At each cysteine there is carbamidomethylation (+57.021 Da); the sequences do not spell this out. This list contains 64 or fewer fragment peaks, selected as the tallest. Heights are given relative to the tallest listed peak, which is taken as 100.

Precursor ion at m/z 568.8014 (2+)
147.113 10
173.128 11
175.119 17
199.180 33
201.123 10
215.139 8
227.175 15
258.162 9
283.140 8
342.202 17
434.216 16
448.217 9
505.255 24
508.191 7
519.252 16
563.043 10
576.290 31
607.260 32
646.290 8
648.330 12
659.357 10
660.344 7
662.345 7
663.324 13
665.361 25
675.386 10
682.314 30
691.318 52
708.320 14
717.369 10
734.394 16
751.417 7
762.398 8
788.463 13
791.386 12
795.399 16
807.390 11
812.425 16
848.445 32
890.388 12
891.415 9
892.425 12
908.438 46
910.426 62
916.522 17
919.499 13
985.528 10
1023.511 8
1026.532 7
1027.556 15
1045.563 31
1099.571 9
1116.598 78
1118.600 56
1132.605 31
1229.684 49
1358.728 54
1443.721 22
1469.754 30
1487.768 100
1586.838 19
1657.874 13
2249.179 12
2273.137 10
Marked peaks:
ion	m/z
y1 +R	175.12
y4 +SGE	448.22
y5 +A	519.25
y6 +Y	682.31
y7 +L	795.40
y8 +D	910.43
y9 +L	1023.51
b2 +LL	227.18
b3 +D	342.20
a2	199.18
Proposed peptides:
- LLDLYASGER [0.99]
Monoisotopic mass: 1135.5873 Da | Explained intensity: 17% | Cleavages seen: 7 of 9 | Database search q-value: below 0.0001 | Source protein: Matrix remodeling-associated protein 8 (MXRA8, Q9BRK3) | Neutral mass: 1135.588 Da | Residues the ladder does not order: S7-E9

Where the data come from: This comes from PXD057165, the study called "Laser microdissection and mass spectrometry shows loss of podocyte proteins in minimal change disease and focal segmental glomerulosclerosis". Organism of origin: Homo sapiens. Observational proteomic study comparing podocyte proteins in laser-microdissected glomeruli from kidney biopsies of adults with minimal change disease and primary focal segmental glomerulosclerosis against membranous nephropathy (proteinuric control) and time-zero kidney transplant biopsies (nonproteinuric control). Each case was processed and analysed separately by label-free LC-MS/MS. The sample: material: kidney glomeruli (laser-microdissected, FFPE biopsy); clinical group: membranous nephropathy. The digesting enzyme was trypsin. Instrument = Q Exactive.